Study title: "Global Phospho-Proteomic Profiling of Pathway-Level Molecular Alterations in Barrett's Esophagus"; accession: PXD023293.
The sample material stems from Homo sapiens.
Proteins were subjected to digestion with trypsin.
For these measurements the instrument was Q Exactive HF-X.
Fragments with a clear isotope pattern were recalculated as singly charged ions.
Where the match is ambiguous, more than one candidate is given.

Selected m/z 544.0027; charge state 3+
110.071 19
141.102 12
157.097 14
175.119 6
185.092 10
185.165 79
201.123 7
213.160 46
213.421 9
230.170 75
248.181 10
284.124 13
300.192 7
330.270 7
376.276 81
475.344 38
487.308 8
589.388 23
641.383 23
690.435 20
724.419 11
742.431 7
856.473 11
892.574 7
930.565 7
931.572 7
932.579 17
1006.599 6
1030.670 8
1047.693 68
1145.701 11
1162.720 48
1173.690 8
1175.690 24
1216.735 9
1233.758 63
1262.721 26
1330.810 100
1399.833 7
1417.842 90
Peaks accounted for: internal SP-CO = 157.097; internal SP = 185.092; a2 = 185.165; internal LS = 201.123; b2 = 213.160; tag ion = 230.170; internal PAD = 284.124; b3 = 300.192; y1 = 376.276; y2 = 475.344; y3 = 589.388; internal PADK[TMT6plex] = 641.383; y4 = 690.435; internal PADK[TMT6plex]T = 742.431; internal PADK[TMT6plex]TN = 856.473; y5-NH3 = 1030.670; y5 = 1047.693; y6-NH3 = 1145.701; y6 = 1162.720; y7-NH3 = 1216.735; y7 = 1233.758; y8 = 1330.810; y9-H2O = 1399.833; y9 = 1417.842
Matches:
- VLSPADK[TMT6plex]TNVK[TMT6plex] - very high, 99%
Molecular formula: C67[13C]8H130N16[15N]2O21; Calculated monoisotopic mass: 1628.9867 Da; Error: -0.3 ppm; Share of listed intensity explained: 82%; Cleavages seen: 9 of 10; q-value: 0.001; Protein: Hemoglobin subunit alpha (HBA1, P69905); Protein positions: 2-12; Observed mass: 1628.986 Da